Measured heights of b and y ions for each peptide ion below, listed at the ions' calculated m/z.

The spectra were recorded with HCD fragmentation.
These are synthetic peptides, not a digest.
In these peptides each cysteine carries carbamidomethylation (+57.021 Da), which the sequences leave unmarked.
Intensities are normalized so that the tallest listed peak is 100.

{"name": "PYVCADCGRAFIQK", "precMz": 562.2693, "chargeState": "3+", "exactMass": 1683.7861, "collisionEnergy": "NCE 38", "productMz": [147.113,261.123,275.171,360.192,388.255,490.261,520.222,535.324,540.224,547.774,575.742,583.293,591.260,606.361,649.276,663.308,712.842,762.462,794.374,819.484,979.514,1094.541,1165.578,1297.545,1325.609,1424.677], "h": [34,100,15,16,7,10,5,2,8,2,13,8,2,3,8,25,14,1,7,9,22,20,25,3,20,1], "annotation": ["y1","b2","y2","b3","y3","y8 2+","b4","y4","b9 2+","y9 2+","b10 2+","y10 2+","b5","y5","b11 2+","y11 2+","y12 2+","y6","y13 2+","y7","y8","y9","y10","b11","y11","y12"]}

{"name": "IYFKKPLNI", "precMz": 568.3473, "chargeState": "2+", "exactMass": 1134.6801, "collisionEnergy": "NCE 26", "productMz": [132.102,246.145,277.155,424.223,430.274,456.282,502.800,511.805,584.377,680.413,712.472,777.466,859.540,890.550,1004.593,1022.603], "h": [2,8,47,5,34,16,6,100,16,5,25,2,86,9,3,15], "annotation": ["y1","y2","b2","b3","y7 2+","y4","b8 2+","y8 2+","y5","b5","y6","b6","y7","b7","b8","y8"]}

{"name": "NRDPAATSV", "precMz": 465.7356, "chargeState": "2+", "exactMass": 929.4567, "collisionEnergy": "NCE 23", "productMz": [118.086,205.118,242.119,271.151,277.638,306.166,313.156,363.680,377.203,386.178,407.196,483.231,545.293,554.268,625.305,660.320,726.353,813.385], "h": [18,92,2,3,2,20,11,21,3,8,8,1,1,26,79,1,100,32], "annotation": ["y1","y2","b4 2+","b2","b5 2+","y3","b6 2+","b7 2+","y4","b3","b8 2+","b4","y6","b5","b6","y7","b7","b8"]}

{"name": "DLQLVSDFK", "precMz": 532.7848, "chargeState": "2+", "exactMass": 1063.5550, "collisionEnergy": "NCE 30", "productMz": [147.113,229.118,294.181,298.158,357.177,409.208,418.729,470.261,496.240,569.329,595.309,656.361,708.393,836.451], "h": [12,51,53,6,48,10,4,15,64,4,77,2,100,56], "annotation": ["y1","b2","y2","y5 2+","b3","y3","y7 2+","b4","y4","b5","y5","b6","y6","y7"]}

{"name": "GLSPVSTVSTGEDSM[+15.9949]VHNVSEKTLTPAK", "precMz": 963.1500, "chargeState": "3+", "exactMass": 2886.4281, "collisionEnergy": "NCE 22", "productMz": [171.113,258.145,315.203,454.266,541.298,741.414,829.433,979.978,1030.502,1074.018,1123.552,1174.076,1217.592,1315.653], "h": [20,40,12,13,13,14,15,47,20,100,50,40,64,48], "annotation": ["b2","b3","y3","b5","b6","b8","y15 2+","y18 2+","y19 2+","y20 2+","y21 2+","y22 2+","y23 2+","y25 2+"]}

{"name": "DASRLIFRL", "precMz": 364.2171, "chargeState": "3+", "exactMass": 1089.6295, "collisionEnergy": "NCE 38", "productMz": [132.102,187.071,215.606,274.103,288.203,409.274,430.204,435.271,452.790,488.309,548.355,661.440], "h": [3,7,2,2,11,2,16,100,20,4,56,23], "annotation": ["y1","b2","b4 2+","b3","y2","y6 2+","b4","y3","y7 2+","y8 2+","y4","y5"]}

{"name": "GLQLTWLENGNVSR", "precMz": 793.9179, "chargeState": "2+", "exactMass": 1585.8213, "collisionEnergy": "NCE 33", "productMz": [171.113,175.119,262.151,299.171,361.219,412.255,475.262,513.303,532.284,537.770,646.327,699.382,775.369,812.466,888.453,1074.533,1175.580,1288.664,1416.723], "h": [29,11,17,83,6,12,5,12,19,1,46,4,80,2,96,100,86,33,2], "annotation": ["b2","y1","y2","b3","y3","b4","y4","b5","y5","y9 2+","y6","b6","y7","b7","y8","y9","y10","y11","y12"]}